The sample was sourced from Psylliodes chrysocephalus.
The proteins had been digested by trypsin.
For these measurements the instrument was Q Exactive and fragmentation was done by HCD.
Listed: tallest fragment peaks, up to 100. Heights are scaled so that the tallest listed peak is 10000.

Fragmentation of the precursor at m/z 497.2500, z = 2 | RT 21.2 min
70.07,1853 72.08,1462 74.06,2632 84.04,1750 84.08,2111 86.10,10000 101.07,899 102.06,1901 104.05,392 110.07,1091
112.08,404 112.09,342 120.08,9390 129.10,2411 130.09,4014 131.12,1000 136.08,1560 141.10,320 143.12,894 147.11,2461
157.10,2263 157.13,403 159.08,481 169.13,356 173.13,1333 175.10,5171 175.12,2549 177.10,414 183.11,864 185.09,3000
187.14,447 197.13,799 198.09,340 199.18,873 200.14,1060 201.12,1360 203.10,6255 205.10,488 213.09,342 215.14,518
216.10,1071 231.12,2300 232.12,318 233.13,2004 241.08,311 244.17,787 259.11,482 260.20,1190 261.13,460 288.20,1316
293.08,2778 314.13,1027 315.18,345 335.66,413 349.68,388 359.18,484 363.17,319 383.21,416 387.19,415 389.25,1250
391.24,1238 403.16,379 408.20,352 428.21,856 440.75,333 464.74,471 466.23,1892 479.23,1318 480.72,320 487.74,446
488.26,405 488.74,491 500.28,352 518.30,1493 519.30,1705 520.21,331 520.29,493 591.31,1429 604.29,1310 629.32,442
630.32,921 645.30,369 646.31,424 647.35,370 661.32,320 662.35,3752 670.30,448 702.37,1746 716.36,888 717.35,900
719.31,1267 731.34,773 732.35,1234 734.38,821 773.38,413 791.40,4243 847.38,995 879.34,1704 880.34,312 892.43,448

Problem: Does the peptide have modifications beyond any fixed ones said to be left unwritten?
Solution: No, nothing to report.

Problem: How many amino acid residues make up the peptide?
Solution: 9 residues in total.

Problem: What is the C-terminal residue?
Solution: The residue is lysine (K).

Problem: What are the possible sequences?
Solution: TTEAAEMLK (0.99)

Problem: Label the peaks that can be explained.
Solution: 74.06 is a(1) | 84.04 is immonium E-H2O | 84.08 is immonium K-NH3 | 86.10 is immonium L/I | 102.06 is immonium E | 104.05 is immonium M | 129.10 is y(1)-H2O | 130.09 is y(1)-NH3 | 147.11 is y(1) | 175.10 is a(2) | 185.09 is b(2)-H2O | 203.10 is b(2) | 260.20 is y(2) | 314.13 is b(3)-H2O | 387.19 is y(7)-H2O++ | 391.24 is y(3) | 403.16 is internal AAEM | 488.74 is p-NH3++ | 520.29 is y(4) | 591.31 is y(5) | 662.35 is y(6) | 773.38 is y(7)-H2O | 791.40 is y(7) | 847.38 is b(8) | 892.43 is y(8)

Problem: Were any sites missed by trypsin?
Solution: Zero.

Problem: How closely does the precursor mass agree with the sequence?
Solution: The expected m/z is 497.2497, making the error +0.6 ppm.

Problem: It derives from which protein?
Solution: Galactokinase (PSYICH_LOCUS10399, A0A9P0GC15), residues 294 to 302.